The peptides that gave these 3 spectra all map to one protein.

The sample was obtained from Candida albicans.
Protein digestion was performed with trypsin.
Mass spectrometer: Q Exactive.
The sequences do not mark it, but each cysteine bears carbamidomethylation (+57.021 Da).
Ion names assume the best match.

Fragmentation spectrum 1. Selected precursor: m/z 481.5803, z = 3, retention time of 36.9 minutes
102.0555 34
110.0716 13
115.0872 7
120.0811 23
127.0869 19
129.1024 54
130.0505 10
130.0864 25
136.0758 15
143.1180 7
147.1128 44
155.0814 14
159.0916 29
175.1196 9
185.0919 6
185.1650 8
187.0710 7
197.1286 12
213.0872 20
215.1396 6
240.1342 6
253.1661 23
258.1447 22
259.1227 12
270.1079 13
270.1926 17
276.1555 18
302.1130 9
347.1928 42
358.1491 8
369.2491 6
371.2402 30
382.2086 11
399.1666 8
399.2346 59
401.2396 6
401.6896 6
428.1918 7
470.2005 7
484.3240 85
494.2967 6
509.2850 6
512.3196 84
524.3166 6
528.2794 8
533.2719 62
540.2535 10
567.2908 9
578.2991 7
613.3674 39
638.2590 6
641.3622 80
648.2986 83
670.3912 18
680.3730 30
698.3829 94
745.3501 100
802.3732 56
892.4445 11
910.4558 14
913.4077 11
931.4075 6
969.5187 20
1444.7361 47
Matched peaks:
Imm-E: 102.0555
b2-NH3^2+: 127.0869
y1-H2O: 129.1024
y1-NH3: 130.0864
y1: 147.1128
int(GP): 155.0814
Imm-W: 159.0916
int(PD-CO): 185.0919
int(EG): 187.0710
int(PD): 213.0872
b2-NH3: 253.1661
y2-H2O: 258.1447
int(GPD): 270.1079
b2: 270.1926
y2: 276.1555
int(DW): 302.1130
y3: 347.1928
a3: 371.2402
b3-NH3: 382.2086
int(PDW): 399.1666
b3: 399.2346
y7^2+: 401.6896
int(PDWA): 470.2005
a4: 484.3240
b4: 512.3196
int(RELE): 528.2794
y4: 533.2719
a5: 613.3674
b5: 641.3622
y5: 648.2986
a6: 670.3912
b6-H2O: 680.3730
b6: 698.3829
y6: 745.3501
y7: 802.3732
b8-H2O: 892.4445
b8: 910.4558
y8-H2O: 913.4077
y8: 931.4075
Sequences that fit:
1. LRELEGPDWAEK	99%

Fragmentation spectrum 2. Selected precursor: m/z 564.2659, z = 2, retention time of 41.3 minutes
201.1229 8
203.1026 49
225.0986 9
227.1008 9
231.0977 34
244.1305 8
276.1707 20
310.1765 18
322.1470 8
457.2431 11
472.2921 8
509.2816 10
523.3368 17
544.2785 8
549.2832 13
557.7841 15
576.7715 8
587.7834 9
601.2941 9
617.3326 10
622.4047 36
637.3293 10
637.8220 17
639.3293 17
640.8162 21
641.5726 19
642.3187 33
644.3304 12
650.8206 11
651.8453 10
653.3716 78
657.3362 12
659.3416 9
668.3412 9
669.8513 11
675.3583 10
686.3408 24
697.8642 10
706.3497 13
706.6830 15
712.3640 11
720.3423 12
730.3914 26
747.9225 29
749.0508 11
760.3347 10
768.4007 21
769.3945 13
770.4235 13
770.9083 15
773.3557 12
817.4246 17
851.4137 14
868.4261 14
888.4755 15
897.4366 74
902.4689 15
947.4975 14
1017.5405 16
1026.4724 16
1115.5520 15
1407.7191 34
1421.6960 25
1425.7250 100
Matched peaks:
a2: 203.1026
b2: 231.0977
y2: 310.1765
y3: 457.2431
int(PVFK): 472.2921
y5: 653.3716
y6: 768.4007
y7: 897.4366
y8: 1026.4724
Sequences that fit:
1. TEEDPVFKY	99%

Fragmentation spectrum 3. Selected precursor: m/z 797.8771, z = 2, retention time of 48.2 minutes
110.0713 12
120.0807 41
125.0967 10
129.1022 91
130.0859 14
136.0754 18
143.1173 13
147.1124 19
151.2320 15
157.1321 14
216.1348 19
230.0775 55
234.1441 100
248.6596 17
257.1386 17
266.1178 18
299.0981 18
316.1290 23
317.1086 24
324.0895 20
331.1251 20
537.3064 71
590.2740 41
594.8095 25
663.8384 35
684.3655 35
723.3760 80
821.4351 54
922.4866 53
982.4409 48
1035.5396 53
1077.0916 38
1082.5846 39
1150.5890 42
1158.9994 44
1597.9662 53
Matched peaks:
Imm-H: 110.0713
Imm-F: 120.0807
y1-H2O: 129.1022
y1-NH3: 130.0859
y1: 147.1124
y2-H2O: 216.1348
b2: 230.0775
y2: 234.1441
b3-H2O: 299.0981
b3: 317.1086
int(SQD): 331.1251
y5: 537.3064
y6: 684.3655
y7: 821.4351
y8: 922.4866
y10: 1150.5890
Sequences that fit:
1. DNSQDLTHFGFVSK	99%

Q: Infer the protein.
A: Uncharacterized protein (CAALFM_C202310WA, A0A1D8PGJ9).

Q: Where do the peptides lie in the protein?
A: DNSQDLTHFGFVSK (92-105), LRELEGPDWAEK (164-175), TEEDPVFKY (240-248).

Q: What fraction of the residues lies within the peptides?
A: 14%, that is 35 of 248 residues.